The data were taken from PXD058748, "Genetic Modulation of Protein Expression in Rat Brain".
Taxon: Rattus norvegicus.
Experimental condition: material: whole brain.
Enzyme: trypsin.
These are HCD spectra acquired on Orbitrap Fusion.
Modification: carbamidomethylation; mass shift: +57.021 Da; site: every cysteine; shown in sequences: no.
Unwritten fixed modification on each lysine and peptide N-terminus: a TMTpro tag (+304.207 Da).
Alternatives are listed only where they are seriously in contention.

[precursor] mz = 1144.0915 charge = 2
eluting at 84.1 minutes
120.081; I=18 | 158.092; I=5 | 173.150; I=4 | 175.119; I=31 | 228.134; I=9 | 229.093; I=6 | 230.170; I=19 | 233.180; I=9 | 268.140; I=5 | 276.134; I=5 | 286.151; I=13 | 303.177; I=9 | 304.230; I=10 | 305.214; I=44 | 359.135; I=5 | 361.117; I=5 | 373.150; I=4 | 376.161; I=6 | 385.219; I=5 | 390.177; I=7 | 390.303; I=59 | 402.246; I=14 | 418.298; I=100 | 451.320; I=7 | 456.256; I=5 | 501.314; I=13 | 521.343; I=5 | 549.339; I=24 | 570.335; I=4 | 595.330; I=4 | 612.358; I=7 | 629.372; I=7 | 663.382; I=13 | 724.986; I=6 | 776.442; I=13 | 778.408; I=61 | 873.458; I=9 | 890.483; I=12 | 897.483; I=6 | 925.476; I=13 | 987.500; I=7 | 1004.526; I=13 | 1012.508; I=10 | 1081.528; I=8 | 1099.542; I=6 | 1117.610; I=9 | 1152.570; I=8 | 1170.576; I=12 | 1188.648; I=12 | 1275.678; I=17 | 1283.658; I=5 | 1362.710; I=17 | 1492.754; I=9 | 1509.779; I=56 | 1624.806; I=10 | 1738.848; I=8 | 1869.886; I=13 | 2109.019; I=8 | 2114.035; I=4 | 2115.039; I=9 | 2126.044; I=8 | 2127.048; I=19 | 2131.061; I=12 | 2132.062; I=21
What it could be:
1. LMNDFSSALNNFQVVQR - 99%
Modified residues: only the fixed ones | Chemical formula: C94[13C]7H160N26[15N]2O30S | Precursor error: -2.9 ppm | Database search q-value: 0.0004 | Source protein: Syntaxin-12 (Stx12, G3V7P1) | Position in protein: 106-122 | Neutral mass: 2286.168 Da | Order taken from the database: none
Interpreted peaks:
120.081; I=18 (Imm-F) | 158.092; I=5 (y1-NH3+) | 173.150; I=4 (?) | 175.119; I=31 (y1+) | 228.134; I=9 (internal-LN) | 229.093; I=6 (internal-NN) | 230.170; I=19 (?) | 233.180; I=9 (?) | 268.140; I=5 (?) | 276.134; I=5 (internal-FQ) | 286.151; I=13 (y2-NH3+) | 303.177; I=9 (y2+) | 304.230; I=10 (?) | 305.214; I=44 (tag ion) | 359.135; I=5 (?) | 361.117; I=5 (internal-MND) | 373.150; I=4 (?) | 376.161; I=6 (internal-NNF) | 385.219; I=5 (y3-NH3+) | 390.177; I=7 (internal-NFQ) | 390.303; I=59 (a1+) | 402.246; I=14 (y3+) | 418.298; I=100 (b1+) | 451.320; I=7 (?) | 456.256; I=5 (?) | 501.314; I=13 (y4+) | 521.343; I=5 (a2+) | 549.339; I=24 (b2+) | 570.335; I=4 (?) | 595.330; I=4 (?) | 612.358; I=7 (?) | 629.372; I=7 (y5+) | 663.382; I=13 (b3+) | 724.986; I=6 (?) | 776.442; I=13 (y6+) | 778.408; I=61 (b4+) | 873.458; I=9 (y7-NH3+) | 890.483; I=12 (y7+) | 897.483; I=6 (a5+) | 925.476; I=13 (b5+) | 987.500; I=7 (y8-NH3+) | 1004.526; I=13 (y8+) | 1012.508; I=10 (b6+) | 1081.528; I=8 (b7-H2O+) | 1099.542; I=6 (b7+) | 1117.610; I=9 (y9+) | 1152.570; I=8 (b8-H2O+) | 1170.576; I=12 (b8+) | 1188.648; I=12 (y10+) | 1275.678; I=17 (y11+) | 1283.658; I=5 (b9+) | 1362.710; I=17 (y12+) | 1492.754; I=9 (y13-NH3+) | 1509.779; I=56 (y13+) | 1624.806; I=10 (y14+) | 1738.848; I=8 (y15+) | 1869.886; I=13 (y16+) | 2109.019; I=8 (?) | 2114.035; I=4 (?) | 2115.039; I=9 (?) | 2126.044; I=8 (?) | 2127.048; I=19 (?) | 2131.061; I=12 (?) | 2132.062; I=21 (?)